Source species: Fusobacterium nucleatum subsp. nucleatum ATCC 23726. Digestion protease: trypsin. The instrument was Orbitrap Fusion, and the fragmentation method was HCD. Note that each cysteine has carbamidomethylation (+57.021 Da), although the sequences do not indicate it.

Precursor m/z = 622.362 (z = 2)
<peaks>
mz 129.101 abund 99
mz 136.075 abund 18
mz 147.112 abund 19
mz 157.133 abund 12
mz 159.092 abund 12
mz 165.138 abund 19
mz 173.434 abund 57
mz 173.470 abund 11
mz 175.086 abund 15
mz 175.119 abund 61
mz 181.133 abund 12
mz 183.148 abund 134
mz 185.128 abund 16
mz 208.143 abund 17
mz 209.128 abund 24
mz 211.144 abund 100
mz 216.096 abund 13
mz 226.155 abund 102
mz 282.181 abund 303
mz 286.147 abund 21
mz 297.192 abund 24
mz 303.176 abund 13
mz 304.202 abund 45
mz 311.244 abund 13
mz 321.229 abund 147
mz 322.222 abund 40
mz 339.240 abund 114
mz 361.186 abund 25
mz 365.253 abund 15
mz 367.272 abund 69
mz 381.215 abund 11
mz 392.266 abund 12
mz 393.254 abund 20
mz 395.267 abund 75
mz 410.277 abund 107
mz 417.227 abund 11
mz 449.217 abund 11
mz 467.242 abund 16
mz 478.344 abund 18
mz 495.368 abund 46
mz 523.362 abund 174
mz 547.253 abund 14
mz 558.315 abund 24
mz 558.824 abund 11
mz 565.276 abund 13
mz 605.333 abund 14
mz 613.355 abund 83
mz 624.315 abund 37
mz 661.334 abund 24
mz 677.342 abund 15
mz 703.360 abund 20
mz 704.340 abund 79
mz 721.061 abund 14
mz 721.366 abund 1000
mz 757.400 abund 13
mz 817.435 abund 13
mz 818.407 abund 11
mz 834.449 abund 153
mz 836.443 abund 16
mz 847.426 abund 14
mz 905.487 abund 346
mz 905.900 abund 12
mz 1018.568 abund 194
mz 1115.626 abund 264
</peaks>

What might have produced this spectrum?
KPIAIPGTYQR
Probability correct: 0.99
Runners-up: nothing close

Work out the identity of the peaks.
{"136.075": "Imm-Y", "157.133": "int IA-CO", "175.119": "y1+", "183.148": "int PI-CO", "185.128": "int IA", "208.143": "b2-H2O+", "209.128": "b2-NH3+", "211.144": "int PI", "226.155": "b2+", "282.181": "int PIA", "303.176": "y2+", "311.244": "a3+", "321.229": "b3-H2O+", "339.240": "b3+", "361.186": "y6++", "392.266": "b4-H2O+", "393.254": "b4-NH3+", "395.267": "int PIAI", "410.277": "b4+", "449.217": "y3-NH3+", "495.368": "a5+", "523.362": "b5+", "547.253": "int PGTYQ", "558.315": "y10++", "613.355": "parent-H2O++", "624.315": "y5+", "703.360": "y6-H2O+", "704.340": "y6-NH3+", "721.366": "y6+", "834.449": "y7+", "905.487": "y8+", "1018.568": "y9+", "1115.626": "y10+"}

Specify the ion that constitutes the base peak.
For m/z 721.366, the assignment is y6+: the last 6 residues (PGTYQR), charge 1+.

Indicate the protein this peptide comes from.
C4-dicarboxylate anaerobic carrier (HMPREF0397_1069, D5RCY4), residues 87 to 97.